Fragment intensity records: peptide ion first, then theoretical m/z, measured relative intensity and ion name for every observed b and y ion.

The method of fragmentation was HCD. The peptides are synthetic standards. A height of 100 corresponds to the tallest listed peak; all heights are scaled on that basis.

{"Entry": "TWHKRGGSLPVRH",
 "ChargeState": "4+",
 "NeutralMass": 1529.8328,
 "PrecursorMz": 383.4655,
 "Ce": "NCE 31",
 "peaks": [[156.0768,100,"y1"],[254.6532,47,"y4^2"],[288.1343,13,"b2"],[304.1596,2,"b8^3"],[312.1779,34,"y2"],[326.8579,1,"y9^3"],[354.7112,30,"y6^2"],[369.5562,48,"y10^3"],[374.2052,2,"b10^3"],[383.7090,17,"b6^2"],[411.2463,37,"y3"],[415.2425,70,"y11^3"],[425.1932,5,"b3"],[455.7357,15,"b8^2"],[459.2617,4,"b12^3"],[477.2690,10,"y12^3"],[489.7832,6,"y9^2"],[508.2990,73,"y4"],[512.2778,14,"b9^2"],[553.8307,33,"y10^2"],[622.3602,7,"y11^2"],[708.4152,5,"y6"],[822.4581,1,"y8"]]}

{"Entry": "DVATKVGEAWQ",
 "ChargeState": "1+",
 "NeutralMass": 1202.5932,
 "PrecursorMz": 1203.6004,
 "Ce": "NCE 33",
 "peaks": [[147.0764,7,"y1"],[215.1026,34,"b2"],[286.1397,62,"b3"],[333.1557,16,"y2"],[387.1874,82,"b4"],[515.2824,43,"b5"],[614.3508,100,"b6"],[671.3723,39,"b7"],[689.3253,8,"y6"],[800.4149,23,"b8"],[817.4203,25,"y7"],[871.4520,26,"b9"],[918.4680,13,"y8"],[989.5051,8,"y9"],[1057.5312,15,"b10"],[1088.5735,11,"y10"]]}

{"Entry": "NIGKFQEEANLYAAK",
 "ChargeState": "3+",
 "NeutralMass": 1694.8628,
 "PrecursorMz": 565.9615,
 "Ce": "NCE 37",
 "peaks": [[145.0972,1,"y3^2"],[147.1128,65,"y1"],[218.1499,81,"y2"],[228.1343,48,"b2"],[285.1557,5,"b3"],[289.1870,98,"y3"],[413.2507,1,"b4"],[452.2504,100,"y4"],[473.7351,1,"b8^2"],[509.2536,8,"b9^2"],[565.3344,43,"y5"],[568.7828,2,"y10^2"],[679.3774,50,"y6"],[688.3777,3,"b6"],[706.3644,7,"y12^2"],[734.8752,16,"y13^2"],[739.8674,2,"b13^2"],[750.4145,50,"y7"],[817.4203,2,"b7"],[879.4570,31,"y8"],[946.4629,2,"b8"],[1008.4996,33,"y9"],[1017.5000,12,"b9"],[1131.5430,2,"b10"],[1136.5582,16,"y10"],[1283.6266,17,"y11"]]}

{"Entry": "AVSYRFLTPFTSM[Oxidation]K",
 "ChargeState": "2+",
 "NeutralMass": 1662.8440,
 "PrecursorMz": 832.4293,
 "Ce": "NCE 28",
 "peaks": [[147.1128,20,"y1"],[171.1128,8,"b2"],[258.1448,5,"b3"],[294.1482,26,"y2"],[381.1802,34,"y3"],[419.2345,3,"b7^2"],[482.2279,22,"y4"],[518.2847,4,"b9^2"],[577.3093,11,"b5"],[591.8190,4,"b10^2"],[629.2963,4,"y5"],[642.3428,9,"b11^2"],[685.8588,3,"b12^2"],[703.8605,3,"y11^2"],[724.3777,6,"b6"],[726.3491,60,"y6"],[747.3765,17,"y12^2"],[759.3765,2,"b13^2"],[796.9107,3,"y13^2"],[827.3968,19,"y7"],[837.4617,37,"b7"],[938.5094,100,"b8"],[940.4808,3,"y8"],[1087.5492,5,"y9"],[1182.6306,29,"b10"],[1283.6783,26,"b11"],[1370.7103,18,"b12"],[1406.7137,1,"y11"],[1493.7457,2,"y12"],[1517.7457,7,"b13"]]}

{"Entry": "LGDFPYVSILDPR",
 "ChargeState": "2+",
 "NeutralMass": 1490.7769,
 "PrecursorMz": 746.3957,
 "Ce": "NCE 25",
 "peaks": [[171.1128,2,"b2"],[272.1717,100,"y2"],[286.1397,27,"b3"],[387.1987,4,"y3"],[433.2082,11,"b4"],[500.2827,4,"y4"],[530.2609,2,"b5"],[530.2953,14,"y9^2"],[603.8295,6,"y10^2"],[613.3668,4,"y5"],[693.3243,4,"b6"],[700.3988,20,"y6"],[792.3926,10,"b7"],[799.4672,7,"y7"],[879.4247,2,"b8"],[962.5306,7,"y8"],[992.5088,3,"b9"],[1059.5834,48,"y9"],[1105.5928,2,"b10"],[1206.6517,2,"y10"],[1220.6198,15,"b11"],[1378.7002,1,"y12"]]}

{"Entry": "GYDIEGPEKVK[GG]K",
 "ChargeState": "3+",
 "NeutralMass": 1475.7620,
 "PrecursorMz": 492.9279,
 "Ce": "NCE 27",
 "peaks": [[147.1128,2,"y1"],[221.0921,9,"b2"],[336.1190,7,"b3"],[389.2507,3,"y2"],[421.7584,3,"y6^2"],[450.2691,16,"y7^2"],[488.3191,2,"y3"],[514.7904,19,"y8^2"],[571.3324,22,"y9^2"],[616.4141,2,"y4"],[628.8459,100,"y10^2"],[842.5094,3,"y6"],[899.5309,7,"y7"],[1028.5735,3,"y8"]]}

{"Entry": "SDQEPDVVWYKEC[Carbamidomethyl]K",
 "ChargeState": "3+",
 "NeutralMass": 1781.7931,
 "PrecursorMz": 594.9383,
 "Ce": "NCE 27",
 "peaks": [[147.1128,3,"y1"],[203.0663,19,"b2"],[307.1435,8,"y2"],[331.1248,12,"b3"],[436.1860,3,"y3"],[457.2155,6,"y6^2"],[460.1674,10,"b4"],[506.7497,4,"y7^2"],[556.2839,9,"y8^2"],[564.2810,6,"y4"],[613.7974,5,"y9^2"],[662.3237,100,"y10^2"],[726.8450,14,"y11^2"],[727.3444,23,"y5"],[771.3156,1,"b7"],[790.8743,9,"y12^2"],[848.3878,3,"y13^2"],[913.4236,22,"y6"],[1012.4921,10,"y7"],[1111.5604,3,"y8"],[1226.5874,1,"y9"],[1323.6401,4,"y10"]]}

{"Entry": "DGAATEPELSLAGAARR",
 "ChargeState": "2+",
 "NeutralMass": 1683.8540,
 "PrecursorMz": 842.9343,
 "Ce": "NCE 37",
 "peaks": [[173.0557,32,"b2"],[175.1190,48,"y1"],[244.0928,83,"b3"],[315.1299,23,"b4"],[331.2201,3,"y2"],[401.2381,4,"y8^2"],[402.2572,2,"y3"],[416.1776,11,"b5"],[457.7802,21,"y9^2"],[473.2943,2,"y4"],[522.3015,4,"y10^2"],[530.3157,9,"y5"],[545.2202,4,"b6"],[570.8278,100,"y11^2"],[601.3528,10,"y6"],[635.3491,7,"y12^2"],[685.8730,9,"y13^2"],[714.4370,5,"y7"],[721.3915,7,"y14^2"],[756.9101,4,"y15^2"],[785.4208,71,"y16^2"],[801.4689,12,"y8"],[914.5530,8,"y9"],[1043.5956,2,"y10"],[1140.6484,26,"y11"],[1269.6909,3,"y12"],[1370.7386,1,"y13"]]}

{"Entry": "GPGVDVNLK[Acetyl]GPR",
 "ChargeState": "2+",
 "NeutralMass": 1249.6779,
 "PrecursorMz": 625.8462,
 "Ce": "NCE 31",
 "peaks": [[155.0815,17,"b2"],[175.1190,2,"y1"],[212.1030,25,"b3"],[272.1717,4,"y2"],[311.1714,12,"b4"],[329.1932,20,"y3"],[413.2507,1,"y7^2"],[426.1983,8,"b5"],[499.2987,14,"y4"],[525.2667,2,"b6"],[597.3355,14,"y11^2"],[612.3828,12,"y5"],[726.4257,40,"y6"],[752.3937,1,"b8"],[825.4941,33,"y7"],[922.4993,3,"b9"],[940.5211,100,"y8"],[1039.5895,11,"y9"],[1096.6110,29,"y10"]]}

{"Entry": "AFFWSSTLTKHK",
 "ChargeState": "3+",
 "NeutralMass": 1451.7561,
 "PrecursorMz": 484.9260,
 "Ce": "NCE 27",
 "peaks": [[147.1128,5,"y1"],[219.1128,27,"b2"],[284.1717,7,"y2"],[364.2267,1,"y6^2"],[366.1812,3,"b3"],[407.7427,3,"y7^2"],[451.2587,19,"y8^2"],[513.3143,5,"y4"],[544.2984,47,"y9^2"],[617.8326,100,"y10^2"],[626.3984,3,"y5"],[691.3668,10,"y11^2"],[727.4461,4,"y6"],[814.4781,8,"y7"],[901.5101,26,"y8"],[1087.5895,2,"y9"]]}

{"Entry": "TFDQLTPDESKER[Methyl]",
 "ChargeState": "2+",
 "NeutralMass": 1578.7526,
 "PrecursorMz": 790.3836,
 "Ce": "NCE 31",
 "peaks": [[189.1346,5,"y1"],[249.1234,14,"b2"],[364.1503,11,"b3"],[437.7169,4,"y7^2"],[488.2407,5,"y8^2"],[492.2089,12,"b4"],[533.3042,4,"y4"],[605.2930,9,"b5"],[608.8120,4,"y10^2"],[662.3468,10,"y5"],[666.3255,8,"y11^2"],[706.3406,5,"b6"],[777.3737,3,"y6"],[874.4265,100,"y7"],[975.4742,62,"y8"],[1088.5582,21,"y9"],[1216.6168,4,"y10"],[1331.6438,8,"y11"]]}

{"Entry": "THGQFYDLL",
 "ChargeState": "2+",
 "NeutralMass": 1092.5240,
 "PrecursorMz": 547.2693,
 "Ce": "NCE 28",
 "peaks": [[132.1019,24,"y1"],[239.1139,6,"b2"],[245.1860,14,"y2"],[296.1353,2,"b3"],[367.6665,3,"b6^2"],[424.1939,9,"b4"],[425.1799,10,"b7^2"],[571.2623,23,"b5"],[734.3256,10,"b6"],[849.3526,100,"b7"],[962.4366,31,"b8"]]}